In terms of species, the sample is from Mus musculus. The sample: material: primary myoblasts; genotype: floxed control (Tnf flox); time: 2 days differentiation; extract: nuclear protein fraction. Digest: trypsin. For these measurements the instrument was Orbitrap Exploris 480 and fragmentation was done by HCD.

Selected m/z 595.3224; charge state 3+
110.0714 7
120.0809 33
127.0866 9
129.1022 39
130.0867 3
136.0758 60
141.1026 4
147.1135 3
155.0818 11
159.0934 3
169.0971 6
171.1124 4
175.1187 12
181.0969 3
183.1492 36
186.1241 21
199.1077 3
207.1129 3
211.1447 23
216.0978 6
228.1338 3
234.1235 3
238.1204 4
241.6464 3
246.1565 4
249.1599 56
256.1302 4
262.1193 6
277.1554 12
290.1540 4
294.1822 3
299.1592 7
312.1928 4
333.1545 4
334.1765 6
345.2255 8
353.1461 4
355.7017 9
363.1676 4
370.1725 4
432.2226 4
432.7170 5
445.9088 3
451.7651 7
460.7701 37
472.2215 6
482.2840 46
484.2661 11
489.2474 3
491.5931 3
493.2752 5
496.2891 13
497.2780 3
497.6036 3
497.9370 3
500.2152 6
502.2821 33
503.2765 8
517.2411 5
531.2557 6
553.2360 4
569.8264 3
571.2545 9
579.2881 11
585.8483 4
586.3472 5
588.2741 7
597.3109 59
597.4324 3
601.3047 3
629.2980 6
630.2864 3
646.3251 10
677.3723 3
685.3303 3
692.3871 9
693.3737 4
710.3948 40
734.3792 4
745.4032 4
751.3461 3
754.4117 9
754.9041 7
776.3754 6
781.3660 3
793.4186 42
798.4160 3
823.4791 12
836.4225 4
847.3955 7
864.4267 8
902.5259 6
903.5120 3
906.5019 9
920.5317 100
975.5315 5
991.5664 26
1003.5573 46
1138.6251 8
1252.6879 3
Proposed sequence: LYGPTNFAPIIN[Deamidated]HVAR 99%
Monoisotopic mass: 1782.9417 Da; Mass error: +2.1 ppm; Backbone bonds with an ion: 14 of 15; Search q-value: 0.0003; Source protein: Copine-1 (Cpne1, Q8C166); Location: 384-399
Fragment ions: 175.1187 is y1, 246.1565 is y2, 345.2255 is y3, 482.2840 is y4, 241.6464 is y4²⁺, 597.3109 is y5, 299.1592 is y5²⁺, 710.3948 is y6, 355.7017 is y6²⁺, 823.4791 is y7, 920.5317 is y8, 460.7701 is y8²⁺, 991.5664 is y9, 496.2891 is y9²⁺, 569.8264 is y10²⁺, 1252.6879 is y11, 677.3723 is y12²⁺, 484.2661 is y13³⁺, 754.4117 is y14²⁺, 503.2765 is y14³⁺, 277.1554 is b2, 334.1765 is b3, 646.3251 is b6, 864.4267 is b8, 693.3737 is y6-NH3, 903.5120 is y8-NH3, 745.4032 is y14-H2O²⁺, 629.2980 is b6-NH3, 847.3955 is b8-NH3, 249.1599 is a2, 127.0866 is int GP-CO, 141.1026 is int AP-CO, 155.0818 is int GP, 169.0971 is int AP, 171.1124 is int VA, 181.0969 is int PT-H2O, 183.1492 is int PI-CO, 199.1077 is int PT, 211.1447 is int PI, 216.0978 is int TN, 234.1235 is int NF-CO, 238.1204 is int GPT-H2O, 256.1302 is int GPT, 262.1193 is int NF, 333.1545 is int NFA, 363.1676 is int TNF, 370.1725 is int GPTN, 531.2557 is int PTNFA, 110.0714 is imm(H), 120.0809 is imm(F), 136.0758 is imm(Y)